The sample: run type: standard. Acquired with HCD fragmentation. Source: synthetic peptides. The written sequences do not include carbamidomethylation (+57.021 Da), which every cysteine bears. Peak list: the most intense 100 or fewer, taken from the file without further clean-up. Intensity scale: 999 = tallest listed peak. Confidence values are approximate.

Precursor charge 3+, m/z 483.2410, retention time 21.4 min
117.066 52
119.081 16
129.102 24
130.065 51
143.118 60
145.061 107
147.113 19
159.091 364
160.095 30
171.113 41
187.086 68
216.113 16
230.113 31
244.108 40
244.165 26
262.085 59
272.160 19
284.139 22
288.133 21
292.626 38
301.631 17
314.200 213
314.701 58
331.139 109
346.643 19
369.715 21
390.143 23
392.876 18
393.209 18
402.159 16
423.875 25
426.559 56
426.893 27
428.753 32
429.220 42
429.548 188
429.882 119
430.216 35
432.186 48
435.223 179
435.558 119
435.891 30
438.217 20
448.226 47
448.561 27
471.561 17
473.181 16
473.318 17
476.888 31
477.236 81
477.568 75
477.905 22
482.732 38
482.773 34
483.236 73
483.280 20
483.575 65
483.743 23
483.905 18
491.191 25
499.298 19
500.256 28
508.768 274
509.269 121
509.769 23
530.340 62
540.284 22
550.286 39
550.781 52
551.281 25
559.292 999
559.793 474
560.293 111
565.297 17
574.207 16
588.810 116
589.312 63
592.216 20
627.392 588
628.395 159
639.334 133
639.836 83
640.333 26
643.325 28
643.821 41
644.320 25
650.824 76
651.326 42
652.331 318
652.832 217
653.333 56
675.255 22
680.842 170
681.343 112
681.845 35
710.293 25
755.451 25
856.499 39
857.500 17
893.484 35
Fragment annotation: 147.113 = y1 +K, 473.318 = y4 +GRI, 530.340 = y5 +G, 627.392 = y6 +P, 314.200 = y6^2, 755.451 = y7 +Q, 856.499 = y8 +T, 428.753 = y8^2, 508.768 = y9^2 +C, 559.292 = y10^2 +T, 652.331 = y11^2 +W, 435.223 = y11^3, 680.842 = y12^2 +G, 145.061 = b2 +SG, 331.139 = b3 +W, 432.186 = b4 +T, 592.216 = b5 +C, 129.102 = y1-H2O, 369.715 = y7-NH3^2, 500.256 = y9-NH3^2, 550.286 = y10-H2O^2, 550.781 = y10-NH3^2, 643.325 = y11-H2O^2, 643.821 = y11-NH3^2, 574.207 = b5-H2O, 675.255 = b6-H2O, 117.066 = a2, 477.236 = precursor-H2O^3, 216.113 = int(GW-CO), 230.113 = int(TQ), 244.108 = int(GW), 262.085 = int(TC), 288.133 = int(WT), 390.143 = int(CTQ), 491.191 = int(TCTQ), 159.091 = imm W, 160.095 = imm W isotope, 314.701 = y6^2 isotope, 435.558 = y11^3 isotope, 435.891 = y11^3 2nd isotope, 477.568 = precursor-H2O^3 isotope, 477.905 = precursor-H2O^3 2nd isotope, 509.269 = y9^2 isotope, 509.769 = y9^2 2nd isotope, 551.281 = y10-NH3^2 isotope, 559.793 = y10^2 isotope, 560.293 = y10^2 2nd isotope, 628.395 = y6 isotope, 644.320 = y11-NH3^2 isotope, 652.832 = y11^2 isotope, 653.333 = y11^2 2nd isotope, 681.343 = y12^2 isotope, 681.845 = y12^2 2nd isotope, 857.500 = y8 isotope
ID: SGWTCTQPGGRIK
ID confidence: 99%
Other possibilities: n/a
Modifications: only the fixed ones | Elemental formula: C61H98N20O19S | Theoretical neutral mass: 1446.7038 Da | Precursor mass error: -1.8 ppm | Bonds covered: 10 of 12 | Neutral mass: 1446.701 Da | Order not fixed by the main ion series: G10-I12